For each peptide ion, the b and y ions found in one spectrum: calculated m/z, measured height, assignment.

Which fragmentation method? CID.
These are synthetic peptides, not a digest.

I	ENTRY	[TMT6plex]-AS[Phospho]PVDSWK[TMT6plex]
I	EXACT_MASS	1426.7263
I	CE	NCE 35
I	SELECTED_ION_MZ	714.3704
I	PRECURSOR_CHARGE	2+
m/z | Intensität | Zuordnung
301.21 | 6 | b1
376.28 | 15 | y1
468.21 | 17 | b2
480.77 | 1 | y6^2
562.36 | 7 | y2
649.39 | 56 | y3
664.33 | 36 | b4
764.41 | 10 | y4
779.35 | 27 | b5
863.48 | 2 | y5
866.39 | 2 | b6
960.54 | 100 | y6
1052.47 | 2 | b7
1127.53 | 2 | y7

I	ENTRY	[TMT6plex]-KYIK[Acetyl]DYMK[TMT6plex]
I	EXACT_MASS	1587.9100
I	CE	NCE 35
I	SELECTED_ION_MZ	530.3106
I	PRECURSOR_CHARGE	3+
m/z | Intensität | Zuordnung
188.64 | 10 | y1^2
317.71 | 3 | b3^2
335.69 | 7 | y3^2
358.27 | 4 | b1
376.28 | 100 | y1
393.21 | 7 | y4^2
402.76 | 56 | b4^2
460.28 | 46 | b5^2
478.26 | 24 | y5^2
507.32 | 64 | y2
521.33 | 41 | b2
541.81 | 75 | b6^2
607.33 | 69 | b7^2
616.33 | 5 | y7^2
634.41 | 19 | b3
670.38 | 22 | y3
785.41 | 38 | y4
804.52 | 5 | b4
919.55 | 5 | b5
955.51 | 2 | y5

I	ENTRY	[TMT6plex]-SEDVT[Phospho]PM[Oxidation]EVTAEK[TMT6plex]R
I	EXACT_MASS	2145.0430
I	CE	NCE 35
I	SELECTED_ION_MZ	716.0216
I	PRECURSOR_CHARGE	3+
m/z | Intensität | Zuordnung
266.69 | 5 | y2^2
317.20 | 1 | b1
331.21 | 1 | y3^2
417.26 | 2 | y5^2
446.24 | 2 | b2
466.79 | 8 | y6^2
531.31 | 4 | y7^2
532.38 | 3 | y2
561.27 | 19 | b3
653.36 | 100 | y9^2
660.34 | 4 | b4
661.42 | 3 | y3
732.46 | 1 | y4
793.40 | 10 | y11^2
833.50 | 2 | y5
850.91 | 1 | y12^2
915.43 | 3 | y13^2
932.57 | 1 | y6
938.41 | 1 | b6
986.47 | 4 | b13^2
1061.62 | 1 | y7

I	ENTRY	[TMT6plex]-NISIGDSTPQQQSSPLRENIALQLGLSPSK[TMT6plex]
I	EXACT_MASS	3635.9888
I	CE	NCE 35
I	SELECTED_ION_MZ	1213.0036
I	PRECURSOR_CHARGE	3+
m/z | Intensität | Zuordnung
344.21 | 2 | b1
376.28 | 5 | y1
457.30 | 6 | b2
463.31 | 1 | y2
544.33 | 7 | b3
560.36 | 18 | y3
647.39 | 15 | y4
657.41 | 6 | b4
714.43 | 2 | b5
760.48 | 3 | y5
817.50 | 20 | y6
829.46 | 37 | b6
878.02 | 2 | y14^2
916.49 | 3 | b7
930.58 | 10 | y7
934.56 | 1 | y15^2
983.09 | 6 | y16^2
1017.54 | 16 | b8
1020.04 | 4 | b17^2
1026.60 | 4 | y17^2
1058.64 | 7 | y8
1070.12 | 9 | y18^2
1084.56 | 4 | b18^2
1114.59 | 2 | b9
1134.15 | 3 | y19^2
1141.58 | 9 | b19^2
1171.72 | 11 | y9
1198.18 | 9 | y20^2
1233.64 | 12 | b21^2
1242.65 | 7 | b10
1262.21 | 3 | y21^2
1290.18 | 17 | b22^2
1310.73 | 18 | y22^2
1354.21 | 24 | b23^2
1355.85 | 5 | y11
1361.26 | 3 | y23^2
1370.71 | 3 | b11
1404.77 | 100 | y24^2
1410.76 | 22 | b24^2
1439.27 | 8 | b25^2
1462.29 | 6 | y25^2
1469.89 | 5 | y12
1490.80 | 29 | y26^2
1495.81 | 24 | b26^2
1498.77 | 3 | b12
1539.33 | 27 | b27^2
1547.34 | 12 | y27^2
1585.80 | 2 | b13
1590.86 | 25 | y28^2
1598.93 | 2 | y13
1631.37 | 5 | b29^2
1647.40 | 12 | y29^2
1672.83 | 4 | b14
1965.17 | 1 | y16

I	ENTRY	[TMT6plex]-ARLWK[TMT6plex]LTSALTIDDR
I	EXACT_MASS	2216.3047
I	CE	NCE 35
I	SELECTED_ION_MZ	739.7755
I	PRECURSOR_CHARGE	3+
m/z | Intensität | Zuordnung
290.15 | 14 | y2
557.37 | 2 | b5^2
613.91 | 3 | b6^2
619.30 | 1 | y5
664.43 | 3 | b7^2
707.95 | 11 | b8^2
731.43 | 3 | y11^2
743.47 | 4 | b9^2
800.01 | 8 | b10^2
803.43 | 1 | y7
824.47 | 1 | y12^2
850.53 | 6 | b11^2
881.01 | 1 | y13^2
890.46 | 2 | y8
907.08 | 3 | b12^2
964.59 | 100 | b13^2
991.51 | 2 | y9
1022.10 | 37 | b14^2

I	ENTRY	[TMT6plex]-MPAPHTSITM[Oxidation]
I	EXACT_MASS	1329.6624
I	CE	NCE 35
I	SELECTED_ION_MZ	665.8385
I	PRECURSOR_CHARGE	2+
m/z | Intensität | Zuordnung
267.10 | 26 | y2
361.21 | 24 | b1
380.18 | 3 | y3
382.21 | 12 | b5^2
432.73 | 29 | b6^2
458.26 | 26 | b2
467.22 | 100 | y4
476.25 | 44 | b7^2
529.30 | 41 | b3
532.79 | 41 | b8^2
568.26 | 18 | y5
583.32 | 91 | b9^2
626.35 | 9 | b4
705.32 | 3 | y6
763.41 | 35 | b5
802.38 | 26 | y7
864.46 | 24 | b6
951.49 | 12 | b7
970.47 | 29 | y9
1064.58 | 38 | b8
1165.62 | 6 | b9

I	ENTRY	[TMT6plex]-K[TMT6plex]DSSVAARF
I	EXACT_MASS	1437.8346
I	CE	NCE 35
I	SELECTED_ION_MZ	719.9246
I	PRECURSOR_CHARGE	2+
m/z | Intensität | Zuordnung
282.17 | 1 | y5^2
322.19 | 2 | y2
393.22 | 2 | y3
426.71 | 2 | y8^2
438.76 | 5 | b4^2
464.26 | 3 | y4
488.30 | 12 | b5^2
523.82 | 23 | b6^2
559.33 | 23 | b7^2
563.33 | 6 | y5
587.43 | 12 | b1
637.39 | 38 | b8^2
650.36 | 3 | y6
702.46 | 100 | b2
737.39 | 79 | y7
789.49 | 2 | b3
852.42 | 11 | y8
876.52 | 3 | b4
975.59 | 5 | b5
1046.62 | 7 | b6
1117.66 | 8 | b7

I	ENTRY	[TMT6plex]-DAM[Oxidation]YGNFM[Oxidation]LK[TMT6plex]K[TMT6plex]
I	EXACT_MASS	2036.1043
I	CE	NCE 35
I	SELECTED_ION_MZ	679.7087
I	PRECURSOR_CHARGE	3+
m/z | Intensität | Zuordnung
345.20 | 100 | b1
367.27 | 6 | y2^2
376.28 | 62 | y1
416.23 | 31 | b2
423.81 | 56 | y3^2
497.33 | 75 | y4^2
563.27 | 50 | b3
570.86 | 25 | y5^2
627.89 | 87 | y6^2
656.40 | 44 | y7^2
726.33 | 25 | b4
733.53 | 50 | y2
737.93 | 94 | y8^2
783.35 | 25 | b5
811.45 | 12 | y9^2
831.43 | 56 | b10^2
846.62 | 94 | y3
897.40 | 31 | b6
1044.47 | 19 | b7
1304.59 | 19 | b9

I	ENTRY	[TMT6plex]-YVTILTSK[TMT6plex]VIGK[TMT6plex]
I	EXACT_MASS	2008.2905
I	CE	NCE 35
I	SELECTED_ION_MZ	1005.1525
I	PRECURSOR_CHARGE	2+
m/z | Intensität | Zuordnung
376.28 | 49 | y1
393.23 | 40 | b1
433.30 | 64 | y2
492.30 | 46 | b2
545.37 | 13 | y6^2
546.38 | 54 | y3
593.35 | 49 | b3
595.90 | 12 | y7^2
645.45 | 43 | y4
652.44 | 19 | y8^2
682.93 | 25 | b8^2
706.43 | 75 | b4
708.98 | 10 | y9^2
732.47 | 34 | b9^2
759.51 | 33 | y10^2
789.01 | 75 | b10^2
809.04 | 33 | y11^2
817.52 | 33 | b11^2
819.52 | 84 | b5
920.57 | 60 | b6
1089.74 | 63 | y6
1190.79 | 87 | y7
1303.87 | 100 | y8
1364.86 | 39 | b8
1416.96 | 34 | y9
1463.92 | 64 | b9
1518.00 | 75 | y10
1577.01 | 67 | b10
1617.07 | 37 | y11
1634.03 | 27 | b11

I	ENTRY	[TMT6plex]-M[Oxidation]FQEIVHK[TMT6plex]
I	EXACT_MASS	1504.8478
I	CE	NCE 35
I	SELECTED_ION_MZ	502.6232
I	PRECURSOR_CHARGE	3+
m/z | Intensität | Zuordnung
257.17 | 76 | y2^2
306.71 | 27 | y3^2
363.25 | 20 | y4^2
376.28 | 63 | y1
377.21 | 12 | b1
427.77 | 2 | y5^2
491.80 | 1 | y6^2
513.33 | 100 | y2
524.27 | 5 | b2
565.33 | 22 | y7^2
612.40 | 43 | y3
652.33 | 7 | b3
725.49 | 4 | y4
781.38 | 61 | b4
894.46 | 34 | b5
993.53 | 29 | b6